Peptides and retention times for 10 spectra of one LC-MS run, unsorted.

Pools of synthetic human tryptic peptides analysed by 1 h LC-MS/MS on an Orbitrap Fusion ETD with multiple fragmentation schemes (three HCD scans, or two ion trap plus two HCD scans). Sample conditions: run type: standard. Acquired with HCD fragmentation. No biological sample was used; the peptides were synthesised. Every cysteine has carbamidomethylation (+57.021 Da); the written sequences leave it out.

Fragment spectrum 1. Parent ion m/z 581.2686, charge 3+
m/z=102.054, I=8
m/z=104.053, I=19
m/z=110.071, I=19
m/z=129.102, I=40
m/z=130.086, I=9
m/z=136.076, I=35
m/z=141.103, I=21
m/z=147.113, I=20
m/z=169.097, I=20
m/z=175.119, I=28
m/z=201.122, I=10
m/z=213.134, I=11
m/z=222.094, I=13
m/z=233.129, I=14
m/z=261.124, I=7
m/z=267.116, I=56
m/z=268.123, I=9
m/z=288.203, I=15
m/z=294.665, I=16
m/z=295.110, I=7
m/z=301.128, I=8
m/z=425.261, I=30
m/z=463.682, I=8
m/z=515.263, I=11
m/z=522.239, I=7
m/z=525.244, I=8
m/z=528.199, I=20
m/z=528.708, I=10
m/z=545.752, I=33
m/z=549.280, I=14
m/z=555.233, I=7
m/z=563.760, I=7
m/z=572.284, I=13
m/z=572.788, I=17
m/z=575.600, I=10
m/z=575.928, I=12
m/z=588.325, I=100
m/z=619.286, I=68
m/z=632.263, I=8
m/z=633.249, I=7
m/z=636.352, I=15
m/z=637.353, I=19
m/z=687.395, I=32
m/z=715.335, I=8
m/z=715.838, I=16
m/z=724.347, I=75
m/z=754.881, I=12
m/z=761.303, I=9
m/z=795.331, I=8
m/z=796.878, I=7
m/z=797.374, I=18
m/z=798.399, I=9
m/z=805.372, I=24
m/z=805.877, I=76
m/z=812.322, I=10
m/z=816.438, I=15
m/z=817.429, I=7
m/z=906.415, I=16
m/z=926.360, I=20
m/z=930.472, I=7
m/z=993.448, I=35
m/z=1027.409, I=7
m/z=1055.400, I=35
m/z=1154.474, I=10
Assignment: MYGRCSGNEVYHIR, 99%
Peak labels: 102.054: imm(E) | 104.053: imm(M) | 110.071: imm(H) | 136.076: imm(Y) | 175.119: y1 | 213.134: y3^2 | 267.116: a2 | 288.203: y2 | 294.665: y4^2 | 295.110: b2 | 301.128: int(YH) | 425.261: y3 | 463.682: b8^2 | 528.199: b9^2 | 575.600: prec-NH3^3 | 588.325: y4 | 687.395: y5 | 715.335: y12-H2O^2 | 715.838: y12-NH3^2 | 724.347: y12^2 | 796.878: y13-H2O^2 | 797.374: y13-NH3^2 | 805.877: y13^2 | 812.322: b7 | 816.438: y6 | 926.360: b8 | 930.472: y7 | 1027.409: a9 | 1055.400: b9 | 1154.474: b10
Recorded at 21.7 min

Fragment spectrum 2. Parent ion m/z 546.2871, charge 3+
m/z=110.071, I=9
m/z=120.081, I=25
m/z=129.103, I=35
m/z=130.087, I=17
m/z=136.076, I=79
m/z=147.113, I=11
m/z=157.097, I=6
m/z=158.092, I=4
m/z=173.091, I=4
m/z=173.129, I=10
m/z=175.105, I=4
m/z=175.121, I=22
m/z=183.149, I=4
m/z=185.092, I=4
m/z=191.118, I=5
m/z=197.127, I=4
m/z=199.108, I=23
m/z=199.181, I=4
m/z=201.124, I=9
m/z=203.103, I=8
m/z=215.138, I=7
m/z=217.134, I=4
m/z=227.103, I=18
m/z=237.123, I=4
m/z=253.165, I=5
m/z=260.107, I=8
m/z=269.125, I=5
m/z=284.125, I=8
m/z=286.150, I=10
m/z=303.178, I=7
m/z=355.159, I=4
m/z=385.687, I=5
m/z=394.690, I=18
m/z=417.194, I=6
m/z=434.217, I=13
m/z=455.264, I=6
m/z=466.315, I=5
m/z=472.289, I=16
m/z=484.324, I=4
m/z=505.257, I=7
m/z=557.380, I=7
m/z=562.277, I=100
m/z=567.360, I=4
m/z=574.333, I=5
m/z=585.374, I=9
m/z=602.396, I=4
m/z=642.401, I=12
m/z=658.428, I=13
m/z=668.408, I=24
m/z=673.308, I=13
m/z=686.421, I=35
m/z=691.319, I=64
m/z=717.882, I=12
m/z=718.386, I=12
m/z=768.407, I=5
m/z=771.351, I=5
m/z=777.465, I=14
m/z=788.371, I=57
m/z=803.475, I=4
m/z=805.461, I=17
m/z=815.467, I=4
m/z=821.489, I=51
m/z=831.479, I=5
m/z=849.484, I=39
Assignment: TTLRITYPEGAMQR, 99%
Peak labels: 136.076: imm(Y) | 158.092: y1-NH3 | 175.105: a2 | 175.121: y1 | 185.092: b2-H2O | 197.127: int(TL-H2O) | 199.108: int(PE-CO) | 203.103: b2 | 215.138: int(TL) | 227.103: int(PE) | 260.107: int(MQ) | 284.125: int(PEG) | 286.150: y2-NH3 | 303.178: y2 | 355.159: int(PEGA) | 385.687: y7-H2O^2 | 394.690: y7^2 | 417.194: y3-NH3 | 434.217: y3 | 455.264: b4-NH3 | 472.289: b4 | 484.324: int(TLRI) | 505.257: y4 | 557.380: a5 | 562.277: y5 | 567.360: b5-H2O | 585.374: b5 | 658.428: a6 | 668.408: b6-H2O | 673.308: y6-H2O | 686.421: b6 | 691.319: y6 | 717.882: y12^2 | 718.386: y12^2+i | 768.407: y13^2 | 771.351: y7-NH3 | 788.371: y7 | 821.489: a7 | 831.479: b7-H2O | 849.484: b7
Recorded at 32.2 min

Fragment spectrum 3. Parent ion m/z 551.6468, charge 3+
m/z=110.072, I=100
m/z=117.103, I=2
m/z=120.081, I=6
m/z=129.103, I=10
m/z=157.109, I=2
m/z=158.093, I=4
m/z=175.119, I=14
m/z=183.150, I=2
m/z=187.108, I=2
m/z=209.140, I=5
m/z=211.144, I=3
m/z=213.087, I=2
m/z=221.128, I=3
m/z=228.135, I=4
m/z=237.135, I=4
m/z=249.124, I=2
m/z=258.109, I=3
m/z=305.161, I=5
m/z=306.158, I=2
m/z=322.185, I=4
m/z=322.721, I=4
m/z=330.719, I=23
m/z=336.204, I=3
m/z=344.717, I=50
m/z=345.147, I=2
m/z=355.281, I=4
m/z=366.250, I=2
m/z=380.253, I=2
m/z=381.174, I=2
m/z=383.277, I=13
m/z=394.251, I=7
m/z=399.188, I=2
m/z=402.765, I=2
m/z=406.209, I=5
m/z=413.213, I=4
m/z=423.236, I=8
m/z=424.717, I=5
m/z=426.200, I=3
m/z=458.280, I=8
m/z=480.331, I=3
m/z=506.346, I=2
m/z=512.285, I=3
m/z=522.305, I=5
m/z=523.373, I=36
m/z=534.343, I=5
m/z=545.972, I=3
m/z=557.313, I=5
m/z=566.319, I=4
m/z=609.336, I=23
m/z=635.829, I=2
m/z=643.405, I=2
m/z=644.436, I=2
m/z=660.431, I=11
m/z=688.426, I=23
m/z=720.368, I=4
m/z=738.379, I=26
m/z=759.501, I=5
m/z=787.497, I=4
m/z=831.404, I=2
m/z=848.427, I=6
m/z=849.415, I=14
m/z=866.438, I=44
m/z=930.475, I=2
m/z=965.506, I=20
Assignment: RLLPAHVQESVTFR, 99%
Peak labels: 110.072: imm(H) | 120.081: imm(F) | 157.109: y1-H2O | 158.093: y1-NH3 | 175.119: y1 | 183.150: int(LP-CO) | 187.108: int(SV) | 209.140: int(HV-CO) | 211.144: int(LP) | 221.128: int(TF-CO) | 228.135: int(VQ) | 237.135: int(HV) | 249.124: int(TF) | 258.109: int(QE) | 305.161: y2-NH3 | 306.158: int(PAH) | 322.185: y2 | 336.204: b6-NH3^2 | 344.717: b6^2 | 355.281: a3 | 366.250: b3-NH3 | 383.277: b3 | 394.251: b7^2 | 406.209: y3-NH3 | 423.236: y3 | 424.717: y7-H2O^2 | 458.280: b8^2 | 480.331: b4 | 522.305: y4 | 534.343: b5-NH3 | 545.972: prec-NH3^3 | 557.313: b10-H2O^2 | 566.319: b10^2 | 609.336: y5 | 635.829: y11^2 | 660.431: a6 | 688.426: b6 | 720.368: y6-H2O | 738.379: y6 | 759.501: a7 | 787.497: b7 | 848.427: y7-H2O | 849.415: y7-NH3 | 866.438: y7 | 965.506: y8
Recorded at 30.3 min

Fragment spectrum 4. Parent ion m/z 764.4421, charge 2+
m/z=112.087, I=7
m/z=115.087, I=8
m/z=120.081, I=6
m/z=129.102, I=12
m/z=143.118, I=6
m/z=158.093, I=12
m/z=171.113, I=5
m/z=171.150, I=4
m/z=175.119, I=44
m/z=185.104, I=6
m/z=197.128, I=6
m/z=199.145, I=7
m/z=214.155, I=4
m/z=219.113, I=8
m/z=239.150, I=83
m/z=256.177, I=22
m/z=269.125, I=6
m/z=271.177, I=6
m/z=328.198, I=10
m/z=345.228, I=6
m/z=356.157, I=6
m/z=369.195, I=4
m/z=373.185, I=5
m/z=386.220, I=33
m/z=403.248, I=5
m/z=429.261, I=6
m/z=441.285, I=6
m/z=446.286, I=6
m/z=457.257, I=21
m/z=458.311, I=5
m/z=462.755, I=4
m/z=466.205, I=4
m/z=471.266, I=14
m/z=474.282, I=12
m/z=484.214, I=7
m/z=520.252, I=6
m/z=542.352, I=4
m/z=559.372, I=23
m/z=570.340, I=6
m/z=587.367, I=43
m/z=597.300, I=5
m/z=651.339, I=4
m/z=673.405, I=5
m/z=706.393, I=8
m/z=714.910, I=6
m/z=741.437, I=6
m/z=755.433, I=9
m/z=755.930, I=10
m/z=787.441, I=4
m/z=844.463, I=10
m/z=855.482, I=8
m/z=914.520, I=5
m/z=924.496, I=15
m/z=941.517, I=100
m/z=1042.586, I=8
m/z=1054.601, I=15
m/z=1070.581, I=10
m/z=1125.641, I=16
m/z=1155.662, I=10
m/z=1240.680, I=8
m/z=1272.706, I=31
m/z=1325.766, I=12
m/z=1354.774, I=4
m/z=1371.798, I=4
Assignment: VRFALPGNSQLGLR, 99%
Peak labels: 112.087: imm(R-NH3) | 120.081: imm(F) | 143.118: int(LG-CO) | 158.093: y1-NH3 | 171.113: int(LG) | 175.119: y1 | 219.113: int(FA) | 239.150: b2-NH3 | 256.177: b2 | 269.125: int(PGN) | 271.177: y2-NH3 | 328.198: y3-NH3 | 345.228: y3 | 356.157: int(PGNS) | 386.220: b3-NH3 | 403.248: b3 | 441.285: y4-NH3 | 446.286: a4 | 457.257: b4-NH3 | 458.311: y4 | 462.755: b9-H2O^2 | 471.266: y9^2 | 474.282: b4 | 484.214: int(PGNSQ) | 559.372: a5 | 570.340: b5-NH3 | 587.367: b5 | 597.300: int(PGNSQL) | 673.405: y6 | 706.393: y13-NH3^2 | 714.910: y13^2 | 741.437: b7 | 755.433: prec-H2O^2 | 755.930: prec-NH3^2 | 787.441: y7 | 844.463: y8 | 855.482: b8 | 924.496: b9-H2O | 941.517: y9 | 1042.586: a10 | 1054.601: y10 | 1070.581: b10 | 1125.641: y11 | 1240.680: b12 | 1272.706: y12
Recorded at 39.2 min

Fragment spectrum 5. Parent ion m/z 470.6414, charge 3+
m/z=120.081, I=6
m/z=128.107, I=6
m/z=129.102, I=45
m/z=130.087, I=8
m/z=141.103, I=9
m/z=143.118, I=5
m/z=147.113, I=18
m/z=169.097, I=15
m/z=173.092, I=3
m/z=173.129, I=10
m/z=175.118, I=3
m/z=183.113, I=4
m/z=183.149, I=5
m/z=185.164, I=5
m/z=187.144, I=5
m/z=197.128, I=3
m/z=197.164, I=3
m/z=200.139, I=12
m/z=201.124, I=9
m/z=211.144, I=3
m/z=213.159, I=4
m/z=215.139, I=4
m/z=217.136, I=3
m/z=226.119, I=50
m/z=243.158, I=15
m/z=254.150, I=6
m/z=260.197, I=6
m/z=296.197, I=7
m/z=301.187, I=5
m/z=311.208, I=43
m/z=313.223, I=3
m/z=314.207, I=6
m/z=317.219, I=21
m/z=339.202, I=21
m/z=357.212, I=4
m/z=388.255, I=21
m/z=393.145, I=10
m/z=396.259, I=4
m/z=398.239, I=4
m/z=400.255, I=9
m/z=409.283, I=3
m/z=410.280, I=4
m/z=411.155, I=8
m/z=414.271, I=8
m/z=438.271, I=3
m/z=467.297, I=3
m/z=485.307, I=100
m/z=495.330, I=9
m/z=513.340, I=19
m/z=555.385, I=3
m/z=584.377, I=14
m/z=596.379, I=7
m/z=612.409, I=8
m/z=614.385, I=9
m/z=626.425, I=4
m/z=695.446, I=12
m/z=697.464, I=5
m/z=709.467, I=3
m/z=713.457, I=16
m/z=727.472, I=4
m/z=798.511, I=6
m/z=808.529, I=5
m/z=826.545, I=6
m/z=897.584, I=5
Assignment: VTAKIVTLVPAGIK, 99%
Peak labels: 129.102: y1-H2O | 130.087: y1-NH3 | 141.103: int(PA-CO) | 147.113: y1 | 169.097: int(PA) | 173.092: int(TA) | 173.129: a2 | 183.113: b2-H2O | 185.164: int(IV-CO) | 187.144: int(TL-CO) | 197.128: int(VP) | 200.139: int(AK) | 201.124: b2 | 213.159: int(IV) | 215.139: int(TL) | 226.119: int(PAG) | 243.158: y5^2 | 254.150: b3-H2O | 260.197: y2 | 296.197: int(IVT-H2O) | 301.187: int(TAK) | 313.223: int(AKI) | 314.207: int(IVT) | 317.219: y3 | 339.202: int(PAGI) | 388.255: y4 | 400.255: b4 | 414.271: int(TAKI) | 485.307: y5 | 495.330: b5-H2O | 513.340: b5 | 584.377: y6 | 612.409: b6 | 695.446: b7-H2O | 697.464: y7 | 713.457: b7 | 798.511: y8 | 808.529: b8-H2O | 826.545: b8 | 897.584: y9
Recorded at 39.0 min

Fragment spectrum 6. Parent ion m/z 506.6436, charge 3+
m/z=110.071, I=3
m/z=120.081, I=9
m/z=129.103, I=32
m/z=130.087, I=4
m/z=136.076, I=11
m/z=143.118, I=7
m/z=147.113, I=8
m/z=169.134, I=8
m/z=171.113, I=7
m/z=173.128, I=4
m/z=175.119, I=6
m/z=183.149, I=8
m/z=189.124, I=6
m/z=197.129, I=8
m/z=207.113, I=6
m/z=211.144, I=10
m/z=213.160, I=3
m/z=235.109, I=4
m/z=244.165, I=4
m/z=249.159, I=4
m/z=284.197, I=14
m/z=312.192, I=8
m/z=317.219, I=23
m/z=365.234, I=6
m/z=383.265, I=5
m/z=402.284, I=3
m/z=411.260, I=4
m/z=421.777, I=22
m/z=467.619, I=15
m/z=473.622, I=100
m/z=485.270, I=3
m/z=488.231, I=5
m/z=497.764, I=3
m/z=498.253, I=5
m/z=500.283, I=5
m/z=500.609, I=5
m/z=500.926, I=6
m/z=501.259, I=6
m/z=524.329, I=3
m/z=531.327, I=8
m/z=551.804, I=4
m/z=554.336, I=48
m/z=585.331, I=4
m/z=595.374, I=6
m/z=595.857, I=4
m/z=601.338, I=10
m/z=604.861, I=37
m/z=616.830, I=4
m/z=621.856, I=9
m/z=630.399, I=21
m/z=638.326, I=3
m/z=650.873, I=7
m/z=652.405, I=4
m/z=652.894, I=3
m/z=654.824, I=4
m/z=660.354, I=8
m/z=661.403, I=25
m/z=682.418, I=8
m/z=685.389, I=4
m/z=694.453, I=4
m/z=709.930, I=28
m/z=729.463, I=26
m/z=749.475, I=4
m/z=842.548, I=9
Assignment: VPLTPSTKVAHVLR, 99%
Peak labels: 110.071: imm(H) | 169.134: a2 | 175.119: y1 | 197.129: b2 | 312.192: int(PLT) | 383.265: a4 | 411.260: b4 | 473.622: y13^3 | 524.329: y4 | 554.336: y10^2 | 595.374: y5 | 595.857: y11-H2O^2 | 604.861: y11^2 | 652.894: y12-NH3^2 | 661.403: y12^2 | 709.930: y13^2
Recorded at 27.6 min

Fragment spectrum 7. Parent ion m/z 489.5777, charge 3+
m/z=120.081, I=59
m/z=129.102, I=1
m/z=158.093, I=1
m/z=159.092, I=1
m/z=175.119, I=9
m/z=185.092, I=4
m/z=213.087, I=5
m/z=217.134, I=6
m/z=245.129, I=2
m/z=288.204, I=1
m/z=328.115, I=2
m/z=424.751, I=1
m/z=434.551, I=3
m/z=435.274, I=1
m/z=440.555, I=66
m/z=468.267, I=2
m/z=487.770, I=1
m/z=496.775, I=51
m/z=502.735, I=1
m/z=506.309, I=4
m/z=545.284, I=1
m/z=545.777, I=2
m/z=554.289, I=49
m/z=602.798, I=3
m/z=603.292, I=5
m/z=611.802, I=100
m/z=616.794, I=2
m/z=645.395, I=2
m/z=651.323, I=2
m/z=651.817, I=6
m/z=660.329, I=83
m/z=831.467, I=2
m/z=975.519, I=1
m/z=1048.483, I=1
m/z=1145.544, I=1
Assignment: FPDDGSWRAFLR, 99%
Peak labels: 120.081: imm(F) | 158.093: y1-NH3 | 159.092: imm(W) | 175.119: y1 | 185.092: int(PD-CO) | 213.087: int(PD) | 217.134: a2 | 245.129: b2 | 288.204: y2 | 328.115: int(PDD) | 424.751: y6^2 | 435.274: y3 | 440.555: y11^3 | 468.267: y7^2 | 487.770: y8-H2O^2 | 496.775: y8^2 | 506.309: y4 | 545.284: y9-H2O^2 | 545.777: y9-NH3^2 | 554.289: y9^2 | 602.798: y10-H2O^2 | 603.292: y10-NH3^2 | 611.802: y10^2 | 651.323: y11-H2O^2 | 651.817: y11-NH3^2 | 660.329: y11^2 | 831.467: y6-NH3 | 975.519: y8-NH3
Recorded at 44.5 min

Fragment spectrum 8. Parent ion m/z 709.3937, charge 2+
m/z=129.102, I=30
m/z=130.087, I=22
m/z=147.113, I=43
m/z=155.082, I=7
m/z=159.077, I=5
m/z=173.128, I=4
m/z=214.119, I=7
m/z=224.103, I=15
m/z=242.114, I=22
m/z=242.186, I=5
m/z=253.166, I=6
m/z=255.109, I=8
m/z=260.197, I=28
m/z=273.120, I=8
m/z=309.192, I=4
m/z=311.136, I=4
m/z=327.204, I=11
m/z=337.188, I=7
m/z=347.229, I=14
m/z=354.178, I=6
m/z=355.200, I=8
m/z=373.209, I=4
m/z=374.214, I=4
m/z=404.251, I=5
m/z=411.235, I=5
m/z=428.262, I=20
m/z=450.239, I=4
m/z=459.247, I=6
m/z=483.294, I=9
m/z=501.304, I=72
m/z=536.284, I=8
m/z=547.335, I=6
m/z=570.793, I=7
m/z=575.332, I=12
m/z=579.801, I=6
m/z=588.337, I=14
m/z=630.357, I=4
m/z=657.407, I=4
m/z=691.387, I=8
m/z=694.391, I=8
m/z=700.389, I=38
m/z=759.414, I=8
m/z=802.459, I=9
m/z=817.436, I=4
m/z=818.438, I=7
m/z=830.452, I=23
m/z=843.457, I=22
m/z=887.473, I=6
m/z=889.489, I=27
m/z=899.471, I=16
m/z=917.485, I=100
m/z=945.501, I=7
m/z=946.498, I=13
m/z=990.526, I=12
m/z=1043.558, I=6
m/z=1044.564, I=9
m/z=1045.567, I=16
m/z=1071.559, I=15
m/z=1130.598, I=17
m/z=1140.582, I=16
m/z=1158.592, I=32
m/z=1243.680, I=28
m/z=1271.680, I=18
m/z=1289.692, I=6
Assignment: SALRFPSASPGSLK, 99%
Peak labels: 129.102: y1-H2O | 130.087: y1-NH3 | 147.113: y1 | 155.082: int(PG) | 159.077: b2 | 224.103: int(SPG-H2O) | 242.114: int(SPG) | 242.186: y2-H2O | 260.197: y2 | 347.229: y3 | 355.200: int(PGSL) | 404.251: y4 | 411.235: b4-NH3 | 428.262: b4 | 450.239: b9-H2O^2 | 459.247: b9^2 | 483.294: y5-H2O | 501.304: y5 | 536.284: b11^2 | 547.335: a5 | 570.793: b12-H2O^2 | 575.332: b5 | 579.801: b12^2 | 588.337: y6 | 630.357: y12^2 | 700.389: prec-H2O^2 | 759.414: b7 | 802.459: a8 | 830.452: b8 | 843.457: y9 | 889.489: a9 | 899.471: b9-H2O | 917.485: b9 | 990.526: y10 | 1043.558: a11 | 1071.559: b11 | 1130.598: a12 | 1140.582: b12-H2O | 1158.592: b12 | 1243.680: a13 | 1271.680: b13
Recorded at 32.6 min

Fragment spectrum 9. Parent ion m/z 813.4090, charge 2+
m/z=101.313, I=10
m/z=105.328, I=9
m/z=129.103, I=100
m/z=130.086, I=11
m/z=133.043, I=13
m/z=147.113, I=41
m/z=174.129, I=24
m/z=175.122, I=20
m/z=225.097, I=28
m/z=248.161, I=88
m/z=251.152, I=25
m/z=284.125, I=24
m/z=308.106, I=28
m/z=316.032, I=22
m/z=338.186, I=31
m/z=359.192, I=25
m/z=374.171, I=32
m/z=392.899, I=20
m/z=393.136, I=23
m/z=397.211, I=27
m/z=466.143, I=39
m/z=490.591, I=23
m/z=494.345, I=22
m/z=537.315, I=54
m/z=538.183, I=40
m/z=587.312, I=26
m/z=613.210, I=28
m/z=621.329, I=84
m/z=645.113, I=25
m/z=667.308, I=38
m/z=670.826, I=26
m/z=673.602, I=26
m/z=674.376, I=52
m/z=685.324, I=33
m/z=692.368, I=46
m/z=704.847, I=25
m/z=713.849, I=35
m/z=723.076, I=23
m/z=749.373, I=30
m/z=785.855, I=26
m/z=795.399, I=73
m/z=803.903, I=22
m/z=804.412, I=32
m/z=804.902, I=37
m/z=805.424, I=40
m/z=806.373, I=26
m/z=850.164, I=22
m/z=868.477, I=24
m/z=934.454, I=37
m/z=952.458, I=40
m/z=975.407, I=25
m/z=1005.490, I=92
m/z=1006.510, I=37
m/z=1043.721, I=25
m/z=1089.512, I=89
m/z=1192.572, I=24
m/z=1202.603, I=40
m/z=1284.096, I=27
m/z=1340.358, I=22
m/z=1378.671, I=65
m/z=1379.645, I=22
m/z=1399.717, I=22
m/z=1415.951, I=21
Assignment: AKSHLHMEAPFETK, 99%
Peak labels: 129.103: y1-H2O | 130.086: y1-NH3 | 147.113: y1 | 248.161: y2 | 251.152: int(HL) | 338.186: int(SHL) | 359.192: y3-H2O | 537.315: b5 | 621.329: y5 | 674.376: b6 | 692.368: y6 | 704.847: y12-H2O^2 | 713.849: y12^2 | 804.412: prec-H2O^2 | 804.902: prec-NH3^2 | 805.424: b7 | 934.454: b8 | 952.458: y8 | 1005.490: b9 | 1089.512: y9 | 1202.603: y10 | 1378.671: b12
Recorded at 22.9 min

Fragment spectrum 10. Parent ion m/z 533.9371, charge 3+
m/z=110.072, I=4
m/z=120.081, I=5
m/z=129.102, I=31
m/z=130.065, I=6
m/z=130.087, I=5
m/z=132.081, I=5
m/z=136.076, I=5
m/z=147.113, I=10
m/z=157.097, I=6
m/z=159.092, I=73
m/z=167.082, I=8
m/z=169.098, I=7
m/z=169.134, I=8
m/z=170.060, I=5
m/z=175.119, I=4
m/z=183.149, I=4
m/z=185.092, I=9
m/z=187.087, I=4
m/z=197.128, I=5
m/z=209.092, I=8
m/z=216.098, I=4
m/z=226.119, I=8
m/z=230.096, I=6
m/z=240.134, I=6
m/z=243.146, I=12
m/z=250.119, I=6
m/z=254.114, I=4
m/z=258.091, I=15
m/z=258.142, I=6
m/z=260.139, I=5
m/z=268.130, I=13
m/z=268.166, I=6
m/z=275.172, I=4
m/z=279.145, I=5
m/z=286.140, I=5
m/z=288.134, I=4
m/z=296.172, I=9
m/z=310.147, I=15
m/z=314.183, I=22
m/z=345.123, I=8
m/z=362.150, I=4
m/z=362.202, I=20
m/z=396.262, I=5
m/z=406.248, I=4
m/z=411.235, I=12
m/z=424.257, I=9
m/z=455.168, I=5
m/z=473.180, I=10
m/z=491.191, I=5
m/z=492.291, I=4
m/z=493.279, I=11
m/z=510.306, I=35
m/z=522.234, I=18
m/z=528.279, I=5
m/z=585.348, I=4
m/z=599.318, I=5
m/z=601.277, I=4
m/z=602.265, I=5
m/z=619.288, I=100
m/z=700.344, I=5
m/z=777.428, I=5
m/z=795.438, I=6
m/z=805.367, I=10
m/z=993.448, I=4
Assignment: NKAPVPSTWPCSQK, 99%
Peak labels: 129.102: y1-H2O | 130.087: y1-NH3 | 147.113: y1 | 157.097: int(PS-CO) | 159.092: imm(W) | 167.082: int(PS-H2O) | 169.098: int(AP) | 169.134: int(PV-CO) | 185.092: int(PS) | 197.128: int(PV) | 216.098: int(SQ) | 226.119: b2-NH3 | 230.096: int(PC-CO) | 243.146: b2 | 258.091: int(PC) | 258.142: y2-NH3 | 260.139: int(TW-CO) | 268.130: int(PST-H2O) | 268.166: int(APV) | 275.172: y2 | 286.140: int(PST) | 288.134: int(TW) | 296.172: b3-H2O | 310.147: y5^2 | 314.183: b3 | 345.123: int(PCS) | 362.202: y3 | 396.262: int(KAPV) | 411.235: b4 | 473.180: int(PCSQ) | 492.291: b5-H2O | 493.279: b5-NH3 | 510.306: b5 | 522.234: y4 | 601.277: y5-H2O | 602.265: y5-NH3 | 619.288: y5 | 777.428: b8-H2O | 795.438: b8 | 805.367: y6 | 993.448: y8
Recorded at 25.0 min